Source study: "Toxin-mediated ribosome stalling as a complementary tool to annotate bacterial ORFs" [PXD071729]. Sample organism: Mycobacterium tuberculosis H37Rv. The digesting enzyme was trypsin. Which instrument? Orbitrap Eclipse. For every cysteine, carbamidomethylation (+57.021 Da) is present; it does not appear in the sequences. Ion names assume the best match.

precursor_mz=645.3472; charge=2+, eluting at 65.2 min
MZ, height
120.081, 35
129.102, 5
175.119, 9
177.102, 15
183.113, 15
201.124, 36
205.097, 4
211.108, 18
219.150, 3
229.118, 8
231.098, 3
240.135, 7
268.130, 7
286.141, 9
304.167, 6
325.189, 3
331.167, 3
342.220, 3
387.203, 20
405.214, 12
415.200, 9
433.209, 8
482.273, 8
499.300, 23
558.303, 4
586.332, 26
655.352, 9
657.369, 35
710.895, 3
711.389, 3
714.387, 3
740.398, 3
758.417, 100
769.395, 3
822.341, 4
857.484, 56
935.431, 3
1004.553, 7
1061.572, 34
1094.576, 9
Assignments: 120.081 [imm F] | 175.119 [y_1] | 177.102 [int. GF-CO] | 201.124 [a_2] | 205.097 [int. GF] | 211.108 [b_2-H2O] | 229.118 [b_2] | 268.130 [b_3-H2O] | 286.141 [b_3] | 304.167 [int. VGF] | 325.189 [int. PGAV] | 405.214 [a_4] | 415.200 [b_4-H2O] | 433.209 [b_4] | 482.273 [y_5-NH3] | 499.300 [y_5] | 586.332 [y_6] | 657.369 [y_7] | 758.417 [y_8] | 857.484 [y_9] | 1004.553 [y_10] | 1061.572 [y_11]
Proposed peptide: EVGFVTASPGAVR [very high]
Formula: C57H92N16O18
Monoisotopic mass: 1288.6776 Da
Error: +1.8 ppm
Cleavages seen: 8 of 12
From protein: Ribonuclease VapC47 (vapC47, P9WF49)
Position in protein: 124-136
Protein's organism: Mycobacterium tuberculosis
Precursor neutral mass: 1288.680 Da
Order not shown by the fragments: E1-V2, P9-V12
Probable second peptide in the scan: YHEYGTAIMVNPPGTQR, charge 3, m/z 645.31; its peaks: 558.303 [y_5] | 655.352 [y_6] | 769.395 [y_7] | 822.341 [b_7] | 935.431 [b_8]